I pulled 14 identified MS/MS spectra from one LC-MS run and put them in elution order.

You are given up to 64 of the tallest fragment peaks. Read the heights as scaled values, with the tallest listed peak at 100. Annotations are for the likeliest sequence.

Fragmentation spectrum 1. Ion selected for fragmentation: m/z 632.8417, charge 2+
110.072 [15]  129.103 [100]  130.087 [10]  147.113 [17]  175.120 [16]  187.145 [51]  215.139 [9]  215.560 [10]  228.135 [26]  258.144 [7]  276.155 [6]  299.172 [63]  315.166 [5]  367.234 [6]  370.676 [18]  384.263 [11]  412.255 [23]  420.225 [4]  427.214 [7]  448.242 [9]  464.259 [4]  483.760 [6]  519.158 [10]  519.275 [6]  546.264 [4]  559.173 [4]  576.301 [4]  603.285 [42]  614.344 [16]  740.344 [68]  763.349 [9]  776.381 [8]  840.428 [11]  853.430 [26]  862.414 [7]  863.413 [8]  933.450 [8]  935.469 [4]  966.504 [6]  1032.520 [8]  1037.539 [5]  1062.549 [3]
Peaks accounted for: 175.120 -> y1 | 546.264 -> y5 | 603.285 -> y6 | 740.344 -> y7 | 370.676 -> y7++ | 853.430 -> y8 | 427.214 -> y8++ | 966.504 -> y9 | 483.760 -> y9++ | 1037.539 -> y10 | 519.275 -> y10++ | 576.301 -> y11++ | 228.135 -> b2 | 299.172 -> b3 | 412.255 -> b4 | 384.263 -> a4 | 110.072 -> immonium H
Leading candidate: LNALIHGGGQER (confident, 99%)
Probable co-eluting peptide: TLKGETTTKAVDAETAEK, 3+, precursor 631.67. Ions: 147.113 -> y1 | 215.139 -> b2 | 276.155 -> y2 | 448.242 -> y4 | 763.349 -> y7 | 862.414 -> y8 | 933.450 -> y9

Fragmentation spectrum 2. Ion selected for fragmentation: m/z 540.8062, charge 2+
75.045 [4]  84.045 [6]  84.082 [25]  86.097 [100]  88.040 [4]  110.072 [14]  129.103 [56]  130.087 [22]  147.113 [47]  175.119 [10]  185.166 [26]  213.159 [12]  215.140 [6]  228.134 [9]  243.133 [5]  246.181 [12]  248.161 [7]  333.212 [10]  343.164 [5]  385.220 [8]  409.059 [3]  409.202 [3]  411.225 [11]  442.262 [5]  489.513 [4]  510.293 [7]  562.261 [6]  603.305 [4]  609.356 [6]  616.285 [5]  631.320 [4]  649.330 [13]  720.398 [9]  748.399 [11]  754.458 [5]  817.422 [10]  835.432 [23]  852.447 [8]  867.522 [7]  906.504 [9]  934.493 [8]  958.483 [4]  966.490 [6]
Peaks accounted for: 147.113 -> y1 | 246.181 -> y2 | 333.212 -> y3 | 385.220 -> b3 | 649.330 -> b5 | 748.399 -> b6 | 835.432 -> b7 | 934.493 -> b8 | 129.103 -> y1-H2O | 130.087 -> y1-NH3 | 906.504 -> y8-H2O | 631.320 -> b5-H2O | 817.422 -> b7-H2O | 84.082 -> immonium K-NH3 | 86.097 -> immonium L/I | 88.040 -> immonium D
Leading candidate: RLDYTVSVK (confident, 99%)

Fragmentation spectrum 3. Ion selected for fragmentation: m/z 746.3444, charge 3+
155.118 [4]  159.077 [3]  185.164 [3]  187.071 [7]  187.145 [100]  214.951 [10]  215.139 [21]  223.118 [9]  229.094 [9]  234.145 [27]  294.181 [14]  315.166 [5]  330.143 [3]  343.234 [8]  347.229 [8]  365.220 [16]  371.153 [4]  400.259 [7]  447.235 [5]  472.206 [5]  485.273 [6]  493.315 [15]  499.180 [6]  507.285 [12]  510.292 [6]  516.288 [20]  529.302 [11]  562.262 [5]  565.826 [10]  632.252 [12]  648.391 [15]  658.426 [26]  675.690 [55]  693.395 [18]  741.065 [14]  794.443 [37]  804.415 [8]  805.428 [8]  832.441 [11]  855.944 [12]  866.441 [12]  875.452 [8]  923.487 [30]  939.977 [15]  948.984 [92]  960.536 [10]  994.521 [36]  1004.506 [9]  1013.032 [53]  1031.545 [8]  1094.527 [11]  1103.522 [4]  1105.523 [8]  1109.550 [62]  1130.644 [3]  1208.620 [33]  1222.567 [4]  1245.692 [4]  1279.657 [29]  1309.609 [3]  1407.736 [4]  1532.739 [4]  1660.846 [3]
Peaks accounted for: 234.145 -> y2 | 347.229 -> y3 | 510.292 -> y4 | 866.441 -> y7 | 1094.527 -> y9 | 1222.567 -> y10 | 1309.609 -> y11 | 187.071 -> b2 | 499.180 -> b5-NH3 | 159.077 -> a2
Leading candidate: ADTNNINNASQNNQNNYISK (fairly confident, 90%)

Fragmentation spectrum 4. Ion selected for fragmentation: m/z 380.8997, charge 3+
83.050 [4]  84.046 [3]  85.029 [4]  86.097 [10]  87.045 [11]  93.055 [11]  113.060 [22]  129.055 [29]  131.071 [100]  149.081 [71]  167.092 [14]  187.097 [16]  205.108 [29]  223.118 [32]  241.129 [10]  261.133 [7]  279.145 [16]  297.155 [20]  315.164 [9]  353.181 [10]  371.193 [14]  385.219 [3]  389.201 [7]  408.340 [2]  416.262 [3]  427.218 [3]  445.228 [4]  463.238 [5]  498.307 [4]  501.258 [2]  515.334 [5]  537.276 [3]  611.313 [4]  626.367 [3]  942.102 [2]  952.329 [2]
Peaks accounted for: 416.262 -> y3 | 515.334 -> y4 | 385.219 -> b3 | 498.307 -> b4 | 626.367 -> b5 | 84.046 -> immonium Q-NH3 | 86.097 -> immonium L/I
Leading candidate: IRDLQVQLR (fairly confident, 90%)

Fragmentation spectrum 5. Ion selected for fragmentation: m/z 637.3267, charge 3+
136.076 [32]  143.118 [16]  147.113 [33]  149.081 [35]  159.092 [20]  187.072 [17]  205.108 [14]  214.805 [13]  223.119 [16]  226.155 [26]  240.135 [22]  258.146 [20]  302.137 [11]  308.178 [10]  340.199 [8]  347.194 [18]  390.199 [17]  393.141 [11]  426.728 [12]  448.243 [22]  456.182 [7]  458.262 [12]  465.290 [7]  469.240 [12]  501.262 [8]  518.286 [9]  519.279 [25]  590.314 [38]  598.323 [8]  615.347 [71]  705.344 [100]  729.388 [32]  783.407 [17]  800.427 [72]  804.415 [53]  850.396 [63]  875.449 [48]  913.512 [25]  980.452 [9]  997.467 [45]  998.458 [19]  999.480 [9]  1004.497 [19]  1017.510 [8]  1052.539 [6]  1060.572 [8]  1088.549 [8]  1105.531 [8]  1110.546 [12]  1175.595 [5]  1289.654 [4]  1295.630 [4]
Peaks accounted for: 147.113 -> y1 | 390.199 -> y3 | 615.347 -> y5 | 308.178 -> y5++ | 729.388 -> y6 | 800.427 -> y7 | 913.512 -> y8 | 1060.572 -> y9 | 1175.595 -> y10 | 1289.654 -> y11 | 783.407 -> y13++ | 258.146 -> b2 | 458.262 -> b4 | 850.396 -> b7 | 997.467 -> b8 | 1110.546 -> b9 | 1295.630 -> b11 | 501.262 -> y4-NH3 | 598.323 -> y5-NH3 | 240.135 -> b2-H2O | 226.155 -> internal PK | 340.199 -> internal NPK | 393.141 -> internal YND | 469.240 -> internal PKNE | 136.076 -> immonium Y
Leading candidate: KESLYNDFIANPKNEK (confident, 99%)

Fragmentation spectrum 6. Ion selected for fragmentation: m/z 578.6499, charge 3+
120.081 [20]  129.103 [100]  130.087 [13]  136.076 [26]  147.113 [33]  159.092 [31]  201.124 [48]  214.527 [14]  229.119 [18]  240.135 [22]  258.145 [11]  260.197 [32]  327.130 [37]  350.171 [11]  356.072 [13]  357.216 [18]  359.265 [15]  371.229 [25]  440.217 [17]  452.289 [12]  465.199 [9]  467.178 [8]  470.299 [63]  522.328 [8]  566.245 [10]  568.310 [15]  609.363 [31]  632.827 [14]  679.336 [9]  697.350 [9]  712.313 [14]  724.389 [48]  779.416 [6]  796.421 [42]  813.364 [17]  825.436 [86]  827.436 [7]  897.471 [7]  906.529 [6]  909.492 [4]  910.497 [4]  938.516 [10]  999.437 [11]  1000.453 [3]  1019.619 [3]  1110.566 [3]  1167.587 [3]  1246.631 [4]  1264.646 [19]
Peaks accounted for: 147.113 -> y1 | 260.197 -> y2 | 359.265 -> y3 | 522.328 -> y4 | 609.363 -> y5 | 724.389 -> y6 | 825.436 -> y7 | 938.516 -> y8 | 1110.566 -> y10 | 1167.587 -> y11 | 1264.646 -> y12 | 632.827 -> y12++ | 229.119 -> b2 | 357.216 -> b3 | 470.299 -> b4 | 796.421 -> b8 | 909.492 -> b9 | 129.103 -> y1-H2O | 130.087 -> y1-NH3 | 1246.631 -> y12-H2O | 452.289 -> b4-H2O | 679.336 -> b13-H2O++ | 201.124 -> a2 | 240.135 -> internal EK-H2O | 258.145 -> internal EK | 327.130 -> internal PGGD | 350.171 -> internal SYV | 371.229 -> internal EKI | 440.217 -> internal PGGDI | 465.199 -> internal DSYV | 467.178 -> internal TDSY | 136.076 -> immonium Y | 910.497 -> b9 isotope
Leading candidate: VEKIPGGDITDSYVLK (confident, 99%)

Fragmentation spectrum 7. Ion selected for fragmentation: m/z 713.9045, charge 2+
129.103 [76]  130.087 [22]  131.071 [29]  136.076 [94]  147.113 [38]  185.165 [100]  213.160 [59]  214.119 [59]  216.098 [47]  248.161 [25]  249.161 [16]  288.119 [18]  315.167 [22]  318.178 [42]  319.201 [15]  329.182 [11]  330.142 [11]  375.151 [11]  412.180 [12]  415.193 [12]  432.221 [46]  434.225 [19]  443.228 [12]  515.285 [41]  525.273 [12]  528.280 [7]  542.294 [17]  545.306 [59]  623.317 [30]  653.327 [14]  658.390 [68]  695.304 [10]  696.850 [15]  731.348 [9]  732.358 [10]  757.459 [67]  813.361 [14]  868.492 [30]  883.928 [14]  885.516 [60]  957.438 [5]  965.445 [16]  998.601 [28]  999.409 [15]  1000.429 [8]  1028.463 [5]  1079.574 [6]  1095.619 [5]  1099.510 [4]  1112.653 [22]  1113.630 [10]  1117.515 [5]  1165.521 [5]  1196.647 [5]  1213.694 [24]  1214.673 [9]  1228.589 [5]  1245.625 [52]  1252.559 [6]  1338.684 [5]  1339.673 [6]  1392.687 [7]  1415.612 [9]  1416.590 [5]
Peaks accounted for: 147.113 -> y1 | 318.178 -> y4 | 432.221 -> y5 | 545.306 -> y6 | 658.390 -> y7 | 757.459 -> y8 | 885.516 -> y9 | 998.601 -> y10 | 1112.653 -> y11 | 1213.694 -> y12 | 214.119 -> b2 | 315.167 -> b3 | 542.294 -> b5 | 129.103 -> y1-H2O | 130.087 -> y1-NH3 | 415.193 -> y5-NH3 | 528.280 -> y6-NH3 | 868.492 -> y9-NH3 | 1095.619 -> y11-NH3 | 412.180 -> b4-NH3 | 525.273 -> b5-NH3 | 653.327 -> b6-NH3 | 185.165 -> internal VI-CO | 213.160 -> internal VI | 216.098 -> internal NT | 329.182 -> internal TNL | 330.142 -> internal NTN | 443.228 -> internal NTNL
Leading candidate: VNTNLQVILNGGGK (confident, 99%)

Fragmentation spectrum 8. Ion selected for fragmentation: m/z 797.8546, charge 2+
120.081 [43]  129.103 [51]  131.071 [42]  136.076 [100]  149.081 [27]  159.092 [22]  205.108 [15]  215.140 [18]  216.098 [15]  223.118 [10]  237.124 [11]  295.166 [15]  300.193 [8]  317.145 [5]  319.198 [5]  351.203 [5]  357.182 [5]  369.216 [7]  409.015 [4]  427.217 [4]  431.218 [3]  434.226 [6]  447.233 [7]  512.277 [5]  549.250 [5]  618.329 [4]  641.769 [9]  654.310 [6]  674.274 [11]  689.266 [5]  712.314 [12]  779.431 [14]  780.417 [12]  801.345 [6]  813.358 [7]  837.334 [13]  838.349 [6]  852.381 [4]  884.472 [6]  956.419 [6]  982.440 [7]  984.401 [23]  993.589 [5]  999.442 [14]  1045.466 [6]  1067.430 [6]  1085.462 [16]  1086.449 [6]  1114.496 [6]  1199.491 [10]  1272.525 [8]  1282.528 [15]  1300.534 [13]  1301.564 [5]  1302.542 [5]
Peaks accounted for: 295.166 -> y2 | 654.310 -> y10++ | 674.274 -> b6 | 837.334 -> b7 | 984.401 -> b8 | 1085.462 -> b9 | 1199.491 -> b10 | 1300.534 -> b11 | 1067.430 -> b9-H2O | 1282.528 -> b11-H2O | 641.769 -> b11-H2O++ | 317.145 -> internal TNT | 120.081 -> immonium F | 136.076 -> immonium Y
Leading candidate: SAERDDYFTNTYI (confident, 99%)

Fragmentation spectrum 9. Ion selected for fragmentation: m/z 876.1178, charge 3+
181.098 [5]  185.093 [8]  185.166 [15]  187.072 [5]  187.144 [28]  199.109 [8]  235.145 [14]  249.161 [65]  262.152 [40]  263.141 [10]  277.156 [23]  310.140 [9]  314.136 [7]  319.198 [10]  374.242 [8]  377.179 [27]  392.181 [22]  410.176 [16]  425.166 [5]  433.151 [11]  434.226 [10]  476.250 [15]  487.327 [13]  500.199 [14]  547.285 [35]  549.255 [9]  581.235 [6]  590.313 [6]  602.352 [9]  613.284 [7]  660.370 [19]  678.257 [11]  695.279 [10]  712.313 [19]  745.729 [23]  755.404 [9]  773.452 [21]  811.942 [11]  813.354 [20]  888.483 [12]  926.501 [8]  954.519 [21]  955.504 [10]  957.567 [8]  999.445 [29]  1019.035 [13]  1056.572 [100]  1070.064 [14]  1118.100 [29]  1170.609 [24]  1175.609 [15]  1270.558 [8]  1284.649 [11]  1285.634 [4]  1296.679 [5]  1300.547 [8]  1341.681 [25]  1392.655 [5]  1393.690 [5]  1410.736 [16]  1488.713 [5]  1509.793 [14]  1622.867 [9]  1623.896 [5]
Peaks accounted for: 374.242 -> y3 | 487.327 -> y4 | 602.352 -> y5 | 957.567 -> y8 | 1296.679 -> y11 | 1410.736 -> y12 | 1509.793 -> y13 | 755.404 -> y13++ | 1622.867 -> y14 | 811.942 -> y14++ | 954.519 -> y17++ | 1019.035 -> y18++ | 1118.100 -> y20++ | 745.729 -> y20+++ | 1175.609 -> y21++ | 277.156 -> b2 | 392.181 -> b3 | 1393.690 -> y12-NH3 | 249.161 -> a2 | 314.136 -> internal DPT | 500.199 -> internal PTEGD | 613.284 -> internal PTEGDI
Leading candidate: LYDPTEGDIIVNDSHNLKDINLK (confident, 99%)
Probable co-eluting peptide: YVM(ox)GNNPADLLAVDSR, 2+, precursor 875.92. Ions: 262.152 -> y2 | 263.141 -> b2 | 377.179 -> y3 | 410.176 -> b3 | 476.250 -> y4 | 547.285 -> y5 | 660.370 -> y6 | 695.279 -> b6 | 773.452 -> y7 | 888.483 -> y8 | 1056.572 -> y10 | 1170.609 -> y11 | 1284.649 -> y12 | 1341.681 -> y13 | 1488.713 -> y14

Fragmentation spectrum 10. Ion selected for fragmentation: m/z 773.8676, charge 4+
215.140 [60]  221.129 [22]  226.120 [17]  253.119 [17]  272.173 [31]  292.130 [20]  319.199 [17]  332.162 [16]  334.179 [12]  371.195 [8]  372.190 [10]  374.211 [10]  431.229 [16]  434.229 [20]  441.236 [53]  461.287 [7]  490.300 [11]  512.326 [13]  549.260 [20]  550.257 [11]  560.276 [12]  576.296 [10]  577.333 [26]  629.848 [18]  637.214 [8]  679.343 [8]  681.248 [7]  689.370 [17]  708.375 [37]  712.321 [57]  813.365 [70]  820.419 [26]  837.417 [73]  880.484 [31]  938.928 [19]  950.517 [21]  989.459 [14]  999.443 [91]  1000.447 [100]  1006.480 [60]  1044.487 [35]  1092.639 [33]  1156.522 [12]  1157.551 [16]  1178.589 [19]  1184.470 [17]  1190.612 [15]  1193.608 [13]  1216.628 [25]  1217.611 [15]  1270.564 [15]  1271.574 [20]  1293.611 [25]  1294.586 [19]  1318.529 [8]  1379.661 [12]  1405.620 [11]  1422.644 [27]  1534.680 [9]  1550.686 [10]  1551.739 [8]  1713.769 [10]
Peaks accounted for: 490.300 -> y4 | 577.333 -> y5 | 708.375 -> y6 | 837.417 -> y7 | 1178.589 -> y10 | 1293.611 -> y11 | 1422.644 -> y12 | 1713.769 -> y14 | 938.928 -> y15++ | 1006.480 -> b9 | 1216.628 -> b11 | 1405.620 -> y12-NH3 | 989.459 -> b9-NH3 | 374.211 -> internal PLY | 431.229 -> internal STNK | 461.287 -> internal PHLL
Leading candidate: DAMNNPHLLPLYYQEDNNIEMSTNKK (fairly confident, 90%)

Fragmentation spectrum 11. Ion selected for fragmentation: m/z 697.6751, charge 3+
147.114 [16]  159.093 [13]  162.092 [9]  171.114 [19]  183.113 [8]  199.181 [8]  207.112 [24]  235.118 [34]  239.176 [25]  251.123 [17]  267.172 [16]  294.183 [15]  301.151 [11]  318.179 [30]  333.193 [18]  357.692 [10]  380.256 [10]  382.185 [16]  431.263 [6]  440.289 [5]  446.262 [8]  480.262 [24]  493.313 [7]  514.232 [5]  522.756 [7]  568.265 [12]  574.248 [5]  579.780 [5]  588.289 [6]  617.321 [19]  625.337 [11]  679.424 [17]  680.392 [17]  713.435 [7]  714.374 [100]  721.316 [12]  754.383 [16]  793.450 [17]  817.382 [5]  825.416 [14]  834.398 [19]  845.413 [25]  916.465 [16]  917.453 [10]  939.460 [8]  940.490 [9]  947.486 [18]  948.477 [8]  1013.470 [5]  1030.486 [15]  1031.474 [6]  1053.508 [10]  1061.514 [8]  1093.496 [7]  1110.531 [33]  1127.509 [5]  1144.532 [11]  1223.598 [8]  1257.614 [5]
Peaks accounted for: 147.114 -> y1 | 333.193 -> y2 | 480.262 -> y3 | 617.321 -> y4 | 714.374 -> y5 | 357.692 -> y5++ | 845.413 -> y6 | 916.465 -> y7 | 1030.486 -> y8 | 1144.532 -> y9 | 1257.614 -> y10 | 721.316 -> b6 | 834.398 -> b7 | 947.486 -> b8 | 1061.514 -> b9 | 588.289 -> b10++ | 1013.470 -> y8-NH3 | 1127.509 -> y9-NH3 | 817.382 -> b7-NH3 | 522.756 -> b9-NH3++ | 579.780 -> b10-NH3++ | 207.112 -> a2 | 235.118 -> internal PH | 382.185 -> internal PHF | 568.265 -> internal PHFW | 159.093 -> immonium W
Leading candidate: FSNEKDLLNNAMPHFWK (confident, 99%)

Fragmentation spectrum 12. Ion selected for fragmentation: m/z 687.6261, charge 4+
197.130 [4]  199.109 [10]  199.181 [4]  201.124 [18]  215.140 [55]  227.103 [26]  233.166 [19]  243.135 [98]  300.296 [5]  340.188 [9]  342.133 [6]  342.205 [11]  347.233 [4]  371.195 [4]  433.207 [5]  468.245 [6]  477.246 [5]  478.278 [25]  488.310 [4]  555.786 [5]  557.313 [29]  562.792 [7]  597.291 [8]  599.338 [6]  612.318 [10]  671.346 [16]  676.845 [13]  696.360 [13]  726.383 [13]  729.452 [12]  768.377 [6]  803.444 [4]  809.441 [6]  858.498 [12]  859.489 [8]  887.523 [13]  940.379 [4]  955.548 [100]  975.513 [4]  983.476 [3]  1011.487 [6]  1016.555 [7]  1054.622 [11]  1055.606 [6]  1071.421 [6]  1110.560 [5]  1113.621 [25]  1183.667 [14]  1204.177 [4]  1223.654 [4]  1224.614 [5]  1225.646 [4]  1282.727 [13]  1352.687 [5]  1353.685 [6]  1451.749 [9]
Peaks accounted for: 488.310 -> y4 | 729.452 -> y6 | 858.498 -> y7 | 955.548 -> y8 | 478.278 -> y8++ | 1054.622 -> y9 | 1183.667 -> y10 | 1282.727 -> y11 | 243.135 -> b2 | 342.205 -> b3 | 1352.687 -> b11 | 676.845 -> b11++ | 599.338 -> y5-NH3 | 215.140 -> a2 | 197.130 -> internal VP | 199.109 -> internal PE-CO | 227.103 -> internal PE | 340.188 -> internal PEL | 371.195 -> internal ELQ | 468.245 -> internal PELQ | 477.246 -> internal PELH | 597.291 -> internal PELQE | 696.360 -> internal PELQEV | 1353.685 -> b11 isotope
Leading candidate: IEVPELHYQDKIVEVPELQEVIK (fairly confident, 90%)

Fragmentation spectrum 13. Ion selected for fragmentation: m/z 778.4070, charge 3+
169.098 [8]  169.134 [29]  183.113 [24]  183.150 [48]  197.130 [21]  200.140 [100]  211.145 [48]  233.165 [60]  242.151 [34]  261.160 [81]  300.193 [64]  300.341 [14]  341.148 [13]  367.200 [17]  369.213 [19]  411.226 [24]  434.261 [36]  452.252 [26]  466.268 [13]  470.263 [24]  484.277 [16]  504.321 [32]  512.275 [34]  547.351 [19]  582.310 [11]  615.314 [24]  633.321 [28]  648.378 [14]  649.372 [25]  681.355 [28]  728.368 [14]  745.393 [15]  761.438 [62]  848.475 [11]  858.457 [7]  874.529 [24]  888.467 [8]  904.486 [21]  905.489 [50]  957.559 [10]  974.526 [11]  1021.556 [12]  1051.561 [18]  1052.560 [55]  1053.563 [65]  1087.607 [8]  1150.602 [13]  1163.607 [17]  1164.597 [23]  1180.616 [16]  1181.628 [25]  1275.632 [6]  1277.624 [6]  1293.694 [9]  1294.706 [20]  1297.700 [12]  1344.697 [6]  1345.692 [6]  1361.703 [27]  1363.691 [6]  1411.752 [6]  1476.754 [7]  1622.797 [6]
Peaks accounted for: 434.261 -> y4 | 547.351 -> y5 | 761.438 -> y7 | 874.529 -> y8 | 1021.556 -> y9 | 1150.602 -> y10 | 1361.703 -> y12 | 681.355 -> y12++ | 1622.797 -> y14 | 1053.563 -> y19++ | 858.457 -> b8 | 957.559 -> y9-CH4SO | 1297.700 -> y12-CH4SO | 1344.697 -> y12-NH3 | 1411.752 -> y13-CH4SO | 1051.561 -> b10-H2O | 1052.560 -> b10-NH3 | 200.140 -> a2 | 300.193 -> internal VIS | 341.148 -> internal PNE | 484.277 -> internal PVSTV | 1345.692 -> y12-NH3 isotope
Leading candidate: NLPVSTVFNPNEM(ox)IDVISVTK (confident, 99%)

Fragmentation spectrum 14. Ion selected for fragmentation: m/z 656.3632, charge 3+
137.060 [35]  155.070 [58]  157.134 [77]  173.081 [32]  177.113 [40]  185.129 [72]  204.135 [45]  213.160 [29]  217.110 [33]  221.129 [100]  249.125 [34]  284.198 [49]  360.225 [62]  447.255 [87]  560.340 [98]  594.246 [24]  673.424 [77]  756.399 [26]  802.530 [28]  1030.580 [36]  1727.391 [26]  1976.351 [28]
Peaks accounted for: 204.135 -> y2 | 360.225 -> y4 | 447.255 -> y5 | 560.340 -> y6 | 673.424 -> y7 | 1030.580 -> y10 | 185.129 -> b2 | 284.198 -> b3 | 157.134 -> a2 | 213.160 -> internal IV
Leading candidate: AIVLFETYDEIILSGVGK (fairly confident, 90%)

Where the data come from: Sample organism: Plasmodium falciparum 3D7. The study identifies proteins associated with var virulence gene regulatory elements in Plasmodium falciparum by targeting a tagged, catalytically inactive Cas9 to var promoters or introns, cross-linking, and immunoprecipitating chromatin for label-free proteomics. A non-targeted dCas9 strain served as background control, with replicate immunoprecipitations per strain. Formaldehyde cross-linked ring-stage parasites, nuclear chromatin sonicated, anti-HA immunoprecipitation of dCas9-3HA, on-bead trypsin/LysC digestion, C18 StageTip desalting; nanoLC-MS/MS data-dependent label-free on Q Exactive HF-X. Conditions of this sample: strain: 3D7. Enzyme used for proteolysis: trypsin. The mass spectrometer used was Q Exactive HF-X, with HCD as the fragmentation method.